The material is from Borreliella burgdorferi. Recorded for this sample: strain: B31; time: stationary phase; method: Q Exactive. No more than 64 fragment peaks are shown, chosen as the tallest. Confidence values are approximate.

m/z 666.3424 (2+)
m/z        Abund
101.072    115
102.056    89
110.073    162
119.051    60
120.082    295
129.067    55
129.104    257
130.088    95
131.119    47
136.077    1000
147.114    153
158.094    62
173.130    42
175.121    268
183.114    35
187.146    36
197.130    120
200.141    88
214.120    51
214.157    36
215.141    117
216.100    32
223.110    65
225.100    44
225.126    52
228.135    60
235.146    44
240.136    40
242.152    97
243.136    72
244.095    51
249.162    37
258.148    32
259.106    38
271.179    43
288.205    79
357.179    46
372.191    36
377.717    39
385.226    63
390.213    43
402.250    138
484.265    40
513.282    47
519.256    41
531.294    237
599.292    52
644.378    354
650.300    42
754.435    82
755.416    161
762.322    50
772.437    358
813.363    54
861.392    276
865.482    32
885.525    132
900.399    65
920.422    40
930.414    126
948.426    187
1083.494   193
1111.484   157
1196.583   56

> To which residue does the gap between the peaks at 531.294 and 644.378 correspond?
A residue mass of 113.084, that of leucine or isoleucine (L/I), matches the observed gap of 113.084.

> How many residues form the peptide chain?
A total of 11 residues.

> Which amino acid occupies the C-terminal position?
Arginine, symbol R.

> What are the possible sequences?
[Acetyl]-SNITETIENLR (0.99)

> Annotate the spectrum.
102.06 [a1], 158.09 [y1-NH3], 175.12 [y1], 216.10 [a2], 244.10 [b2], 271.18 [y2-NH3], 288.21 [y2], 357.18 [b3], 385.23 [y3-NH3], 402.25 [y3], 513.28 [y4-H2O], 531.29 [y4], 644.38 [y5]

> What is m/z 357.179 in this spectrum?
Peak at m/z 357.179, assigned b3: the first 3 residues (SNI), charge 1+.

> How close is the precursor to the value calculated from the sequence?
That is an error of -2.0 ppm, since the calculated m/z is 666.3437.

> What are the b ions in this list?
b2 and b3.